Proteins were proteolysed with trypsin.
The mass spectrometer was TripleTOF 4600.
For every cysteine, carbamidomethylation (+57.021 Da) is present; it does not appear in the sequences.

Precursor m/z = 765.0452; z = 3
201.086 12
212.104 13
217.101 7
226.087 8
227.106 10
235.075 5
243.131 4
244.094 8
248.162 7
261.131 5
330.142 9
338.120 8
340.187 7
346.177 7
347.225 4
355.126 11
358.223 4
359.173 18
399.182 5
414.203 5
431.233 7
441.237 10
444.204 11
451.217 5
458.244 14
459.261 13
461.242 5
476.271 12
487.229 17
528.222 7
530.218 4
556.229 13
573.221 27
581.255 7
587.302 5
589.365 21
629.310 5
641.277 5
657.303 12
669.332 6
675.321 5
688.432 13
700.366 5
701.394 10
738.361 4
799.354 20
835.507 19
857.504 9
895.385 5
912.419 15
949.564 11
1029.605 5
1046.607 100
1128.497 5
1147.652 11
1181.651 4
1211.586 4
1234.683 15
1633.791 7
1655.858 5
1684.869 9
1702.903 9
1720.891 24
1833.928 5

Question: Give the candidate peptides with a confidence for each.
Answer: AEENEPELM(ox)STPNFVIEVTK (prob. 99%)

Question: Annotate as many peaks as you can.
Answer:
- b2, 201.086
- internal PN, 212.104
- internal EN-H2O, 226.087
- internal EP, 227.106
- internal EN, 244.094
- y2, 248.162
- internal LM(ox), 261.131
- y3, 347.225
- internal PNF, 359.173
- internal PNFV, 458.244
- y4, 476.271
- internal PELM(ox), 487.229
- b5, 573.221
- y5, 589.365
- y6, 688.432
- y7, 835.507
- b8-NH3, 895.385
- b8, 912.419
- y8, 949.564
- y9, 1046.607
- y10, 1147.652
- y11, 1234.683
- y15-H2O, 1702.903
- y15, 1720.891

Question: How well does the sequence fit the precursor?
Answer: Calculated m/z: 765.0350; error: +13.3 ppm.

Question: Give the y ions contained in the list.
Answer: y2, y3, y4, y5, y6, y7, y8, y9, y10, y11 and y15.

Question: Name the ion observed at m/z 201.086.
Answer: m/z 201.086 is b2: the first 2 residues (AE), charge 1+.

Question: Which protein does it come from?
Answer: Complement component 1 Q subcomponent-binding protein, mitochondrial (XELAEV_18012862mg, A0A974HYU4), residues 146 to 165.